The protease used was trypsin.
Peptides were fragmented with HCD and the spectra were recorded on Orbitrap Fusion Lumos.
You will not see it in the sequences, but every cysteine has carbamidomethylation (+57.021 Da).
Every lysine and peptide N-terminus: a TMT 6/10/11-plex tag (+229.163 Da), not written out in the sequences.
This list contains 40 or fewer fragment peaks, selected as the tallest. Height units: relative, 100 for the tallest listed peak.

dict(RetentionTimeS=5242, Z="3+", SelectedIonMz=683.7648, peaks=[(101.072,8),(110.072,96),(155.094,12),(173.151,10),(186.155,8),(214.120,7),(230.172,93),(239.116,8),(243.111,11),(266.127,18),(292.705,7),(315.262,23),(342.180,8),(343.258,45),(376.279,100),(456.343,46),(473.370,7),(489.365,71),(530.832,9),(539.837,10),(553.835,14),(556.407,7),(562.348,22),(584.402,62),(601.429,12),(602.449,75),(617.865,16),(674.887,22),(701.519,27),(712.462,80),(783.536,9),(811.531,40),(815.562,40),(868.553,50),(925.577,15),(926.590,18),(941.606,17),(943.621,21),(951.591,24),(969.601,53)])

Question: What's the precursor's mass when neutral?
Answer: Using (m/z − 1.00728) × 3, the mass is 2048.273 Da.

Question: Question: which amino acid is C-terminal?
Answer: The residue is lysine (K).

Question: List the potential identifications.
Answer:
1) ILQQVGTHQNVLIK: 99%

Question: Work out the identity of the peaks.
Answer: y(1) (376.279), imm H (110.072), tag ion (230.172), b(4) (712.462), y(3) (602.449), y(2) (489.365), b(3) (584.402), b(7) (969.601), b(6) (868.553), b(2) (456.343), b(1) (343.258), b(5) (811.531), y(5) (815.562), y(4) (701.519), b(7)-H2O (951.591), a(1) (315.262), b(10)++ (674.887), y(6) (943.621), y(6)-NH3 (926.590), internal HQ (266.127), a(7) (941.606), b(9)++ (617.865), b(8)++ (553.835), internal QN (243.111), a(5) (783.536), internal QNV (342.180), internal TH (239.116), imm Q (101.072), internal NV (214.120), a(3) (556.407)

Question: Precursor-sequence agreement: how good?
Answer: Calculated m/z: 683.7577; error: +10.4 ppm.